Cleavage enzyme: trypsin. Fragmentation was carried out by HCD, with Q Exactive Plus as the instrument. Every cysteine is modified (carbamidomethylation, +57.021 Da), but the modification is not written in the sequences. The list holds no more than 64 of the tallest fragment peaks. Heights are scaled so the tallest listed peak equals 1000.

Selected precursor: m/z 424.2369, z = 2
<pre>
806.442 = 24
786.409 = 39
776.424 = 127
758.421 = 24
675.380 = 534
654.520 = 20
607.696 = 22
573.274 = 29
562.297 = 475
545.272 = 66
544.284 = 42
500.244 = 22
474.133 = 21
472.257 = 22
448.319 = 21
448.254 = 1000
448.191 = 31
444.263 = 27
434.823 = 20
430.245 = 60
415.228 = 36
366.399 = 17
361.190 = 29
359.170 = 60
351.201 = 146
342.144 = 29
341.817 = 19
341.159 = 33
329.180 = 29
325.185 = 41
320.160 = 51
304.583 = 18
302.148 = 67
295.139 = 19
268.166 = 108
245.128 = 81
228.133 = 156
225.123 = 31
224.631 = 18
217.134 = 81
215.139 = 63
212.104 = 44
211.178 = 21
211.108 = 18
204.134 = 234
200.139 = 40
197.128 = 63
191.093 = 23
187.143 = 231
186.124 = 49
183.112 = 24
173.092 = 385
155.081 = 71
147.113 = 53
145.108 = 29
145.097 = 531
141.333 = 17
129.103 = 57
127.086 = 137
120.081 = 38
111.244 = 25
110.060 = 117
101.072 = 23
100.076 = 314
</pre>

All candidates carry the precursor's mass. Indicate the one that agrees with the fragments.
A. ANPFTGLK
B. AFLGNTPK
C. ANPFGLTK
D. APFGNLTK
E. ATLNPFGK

Answer: E
Matched b and y ion counts: 2 for A, 2 for B, 2 for C, 2 for D and 9 for E.

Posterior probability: 0.99
Peak labels:
- 448.254: y4
- 675.380: y6
- 145.097: a2
- 562.297: y5
- 173.092: b2
- 204.134: y2
- 187.143: TL-CO internal
- 228.133: LN internal
- 351.201: y3
- 776.424: y7
- 268.166: b3-H2O
- 217.134: PF-CO internal
- 245.128: PF internal
- 155.081: b2-H2O
- 302.148: PFG internal
- 545.272: y5-NH3
- 197.128: TL-H2O internal
- 215.139: TL internal
- 430.245: y4-H2O
- 359.170: NPF internal
- 129.103: y1-H2O
- 147.113: y1
- 186.124: y2-H2O
- 212.104: NP internal
- 325.185: LNP internal
- 200.139: LN-CO internal
- 120.081: immonium F
- 415.228: p-H2O^2+
- 329.180: TLN internal
- 758.421: y7-H2O
- 472.257: LNPF internal
- 224.631: y4^2+